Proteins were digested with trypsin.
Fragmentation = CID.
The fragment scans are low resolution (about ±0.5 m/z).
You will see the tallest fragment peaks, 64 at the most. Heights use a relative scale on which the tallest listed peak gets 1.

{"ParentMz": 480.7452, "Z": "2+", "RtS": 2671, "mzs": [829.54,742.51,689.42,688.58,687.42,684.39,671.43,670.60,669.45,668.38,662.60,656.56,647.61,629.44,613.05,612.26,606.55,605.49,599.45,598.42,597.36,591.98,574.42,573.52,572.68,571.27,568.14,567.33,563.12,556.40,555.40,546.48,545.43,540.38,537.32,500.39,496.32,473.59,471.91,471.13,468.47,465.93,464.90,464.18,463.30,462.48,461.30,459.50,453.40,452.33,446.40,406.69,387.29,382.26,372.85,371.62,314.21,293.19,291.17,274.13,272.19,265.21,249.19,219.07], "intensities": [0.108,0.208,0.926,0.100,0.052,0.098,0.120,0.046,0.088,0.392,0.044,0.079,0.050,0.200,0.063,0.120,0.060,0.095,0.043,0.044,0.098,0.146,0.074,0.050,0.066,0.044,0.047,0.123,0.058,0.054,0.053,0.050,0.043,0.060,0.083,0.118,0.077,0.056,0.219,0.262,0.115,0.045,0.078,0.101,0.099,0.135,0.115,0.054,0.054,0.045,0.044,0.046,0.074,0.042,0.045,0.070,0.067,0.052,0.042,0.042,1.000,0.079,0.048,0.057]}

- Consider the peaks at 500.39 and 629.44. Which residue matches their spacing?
  Spacing 129.05 -> glutamate (E), residue mass 129.04.

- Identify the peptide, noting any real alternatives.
  MSIELDPR (confidence 99%)

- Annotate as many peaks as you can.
  219.07 -> b2; 272.19 -> y2; 314.21 -> b3-H2O; 387.29 -> y3; 461.30 -> b4; 500.39 -> y4; 556.40 -> b5-H2O; 574.42 -> b5; 629.44 -> y5; 671.43 -> b6-H2O; 689.42 -> b6; 742.51 -> y6; 829.54 -> y7

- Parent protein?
  Glycosyltransferase involved in cell wall bisynthesis (SAMN02745229_01339, A0A1M5XWH5, Butyrivibrio fibrisolvens), residues 366 to 373.

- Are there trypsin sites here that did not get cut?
  No missed sites.